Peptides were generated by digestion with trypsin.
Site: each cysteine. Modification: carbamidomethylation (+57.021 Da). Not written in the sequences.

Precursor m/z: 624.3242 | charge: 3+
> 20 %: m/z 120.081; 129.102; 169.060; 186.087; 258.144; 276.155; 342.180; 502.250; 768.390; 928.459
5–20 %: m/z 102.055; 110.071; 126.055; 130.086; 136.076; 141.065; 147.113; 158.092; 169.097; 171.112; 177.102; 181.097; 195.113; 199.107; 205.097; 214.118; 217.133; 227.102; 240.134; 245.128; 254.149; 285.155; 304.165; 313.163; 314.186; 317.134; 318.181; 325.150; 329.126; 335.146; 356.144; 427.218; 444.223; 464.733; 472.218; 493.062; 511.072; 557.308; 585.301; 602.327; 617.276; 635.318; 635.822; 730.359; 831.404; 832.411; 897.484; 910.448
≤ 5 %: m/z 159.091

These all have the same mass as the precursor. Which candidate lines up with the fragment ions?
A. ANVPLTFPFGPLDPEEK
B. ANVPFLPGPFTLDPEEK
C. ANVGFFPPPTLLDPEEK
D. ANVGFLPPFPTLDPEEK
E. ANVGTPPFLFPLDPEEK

D fits best.

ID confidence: confident
Labelled peaks: 147.113 -> y1; 276.155 -> y2; 502.250 -> y4; 617.276 -> y5; 730.359 -> y6; 831.404 -> y7; 928.459 -> y8; 464.733 -> y8^2+; 635.318 -> y11^2+; 186.087 -> b2; 285.155 -> b3; 342.180 -> b4; 602.327 -> b6; 129.102 -> y1-18; 130.086 -> y1-17; 258.144 -> y2-18; 910.448 -> y8-18; 169.060 -> b2-17; 325.150 -> b4-17; 472.218 -> b5-17; 585.301 -> b6-17; 158.092 -> a2; 171.112 -> int PT-28; 177.102 -> int GF-28; 181.097 -> int PT-18; 195.113 -> int PP; 199.107 -> int PT; 205.097 -> int GF; 214.118 -> int NV; 217.133 -> int PF-28; 227.102 -> int PE; 245.128 -> int PF; 304.165 -> int VGF; 318.181 -> int GFL; 356.144 -> int PEE; 427.218 -> int PTLD; 102.055 -> imm. E; 120.081 -> imm. F; 635.822 -> y11^2+ M+1; 832.411 -> y7 M+1